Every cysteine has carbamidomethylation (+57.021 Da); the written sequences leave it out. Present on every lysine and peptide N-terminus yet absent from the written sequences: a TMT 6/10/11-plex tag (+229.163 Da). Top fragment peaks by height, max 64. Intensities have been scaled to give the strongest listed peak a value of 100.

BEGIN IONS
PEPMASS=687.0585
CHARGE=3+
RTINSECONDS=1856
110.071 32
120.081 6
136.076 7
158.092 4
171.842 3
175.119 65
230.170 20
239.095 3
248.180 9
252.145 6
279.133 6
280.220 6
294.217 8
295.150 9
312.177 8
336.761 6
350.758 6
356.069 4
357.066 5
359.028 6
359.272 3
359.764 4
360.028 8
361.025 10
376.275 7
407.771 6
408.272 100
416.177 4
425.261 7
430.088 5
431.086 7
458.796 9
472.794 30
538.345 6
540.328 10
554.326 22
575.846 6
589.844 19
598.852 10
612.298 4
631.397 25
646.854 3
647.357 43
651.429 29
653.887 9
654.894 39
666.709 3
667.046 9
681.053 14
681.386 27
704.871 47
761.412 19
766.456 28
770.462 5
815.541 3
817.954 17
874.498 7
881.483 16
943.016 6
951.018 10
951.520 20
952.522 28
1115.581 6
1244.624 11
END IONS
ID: KLDEYAN(+0.98)DIIIHR (99%)
Modified residues: deamidation on N7; Molecular formula: C87[13C]8H153N21[15N]2O27; Precursor mass error: +1.0 ppm; Intensity explained: 69%; Backbone bonds with an ion: 12 of 12; Taxon: Oceanidesulfovibrio marinus; Observed mass: 2058.154 Da; Stretches of unproven order: none
Peak identities: 175.119 is y1 | 312.177 is y2 | 425.261 is y3 | 538.345 is y4 | 651.429 is y5 | 766.456 is y6 | 881.483 is y7 | 952.522 is y8 | 1115.581 is y9 | 1244.624 is y10 | 294.217 is b1++ | 350.758 is b2++ | 815.541 is b3 | 408.272 is b3++ | 472.794 is b4++ | 554.326 is b5++ | 589.844 is b6++ | 647.357 is b7++ | 704.871 is b8++ | 761.412 is b9++ | 817.954 is b10++ | 874.498 is b11++ | 158.092 is y1-NH3 | 295.150 is y2-NH3 | 681.053 is prec-H2O+++ | 681.386 is prec-NH3+++ | 110.071 is H immonium | 136.076 is Y immonium | 230.170 is cleaved tag

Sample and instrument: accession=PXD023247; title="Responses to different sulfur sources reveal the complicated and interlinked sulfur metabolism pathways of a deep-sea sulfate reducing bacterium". organism=Oceanidesulfovibrio marinus. Proteins were digested with trypsin. Acquisition: HCD on Q Exactive Plus.